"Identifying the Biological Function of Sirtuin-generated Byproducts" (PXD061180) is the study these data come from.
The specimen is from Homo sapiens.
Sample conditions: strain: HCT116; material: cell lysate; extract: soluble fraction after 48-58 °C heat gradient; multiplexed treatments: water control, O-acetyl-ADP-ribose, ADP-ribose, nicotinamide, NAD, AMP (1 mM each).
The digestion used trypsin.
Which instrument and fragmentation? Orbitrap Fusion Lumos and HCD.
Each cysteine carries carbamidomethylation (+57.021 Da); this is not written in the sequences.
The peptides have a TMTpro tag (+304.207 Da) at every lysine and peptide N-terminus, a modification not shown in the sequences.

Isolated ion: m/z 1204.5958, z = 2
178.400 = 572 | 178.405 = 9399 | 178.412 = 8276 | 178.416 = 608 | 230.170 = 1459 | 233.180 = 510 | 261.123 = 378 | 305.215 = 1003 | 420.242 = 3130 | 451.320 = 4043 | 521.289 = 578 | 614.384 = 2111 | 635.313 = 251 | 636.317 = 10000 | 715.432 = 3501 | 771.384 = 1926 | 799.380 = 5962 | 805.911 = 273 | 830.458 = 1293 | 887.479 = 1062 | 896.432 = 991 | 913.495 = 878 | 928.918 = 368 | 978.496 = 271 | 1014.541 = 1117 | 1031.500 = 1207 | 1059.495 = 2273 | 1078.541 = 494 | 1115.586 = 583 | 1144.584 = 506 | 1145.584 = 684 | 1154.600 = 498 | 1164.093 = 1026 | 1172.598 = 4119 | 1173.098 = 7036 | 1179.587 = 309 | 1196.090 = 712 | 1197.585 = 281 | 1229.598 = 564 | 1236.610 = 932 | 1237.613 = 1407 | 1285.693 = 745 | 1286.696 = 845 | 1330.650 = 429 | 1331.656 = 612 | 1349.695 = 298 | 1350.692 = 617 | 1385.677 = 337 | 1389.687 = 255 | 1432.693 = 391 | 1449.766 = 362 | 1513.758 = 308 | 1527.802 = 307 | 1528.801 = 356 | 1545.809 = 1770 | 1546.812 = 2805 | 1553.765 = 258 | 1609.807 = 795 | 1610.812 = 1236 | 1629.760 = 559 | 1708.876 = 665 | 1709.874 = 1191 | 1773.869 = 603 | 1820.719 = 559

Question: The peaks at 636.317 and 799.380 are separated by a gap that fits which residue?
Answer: Measured gap 163.063 versus residue mass 163.063: a match to tyrosine (Y).

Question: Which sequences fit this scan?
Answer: DTDYPYLGTTM[+15.9949]DTYK
Chance of being right: 99%

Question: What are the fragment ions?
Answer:
ion	m/z
y1	451.320
y2	614.384
y3	715.432
y4	830.458
y6	1078.541
y7	1179.587
y8	1236.610
y9	1349.695
y11	1609.807
b1	420.242
b2	521.289
b3	636.317
b4	799.380
b5	896.432
b6	1059.495
b8	1229.598
b9	1330.650
y5-CH4SO	913.495
y6-CH4SO	1014.541
y7-CH4SO	1115.586
y9-CH4SO	1285.693
y11-CH4SO	1545.809
y12-CH4SO	1708.876
b12-CH4SO	1629.760
a4	771.384
a6	1031.500
precursor-CH4SO(2+)	1172.598
precursor-NH3(2+)	1196.090
internal-YP	261.123
cleaved tag	305.215
precursor-CH4SO(2+) iso1	1173.098
y8 iso1	1237.613
y9-CH4SO iso1	1286.696
b9 iso1	1331.656
y11-CH4SO iso1	1546.812
y11 iso1	1610.812
y12-CH4SO iso1	1709.874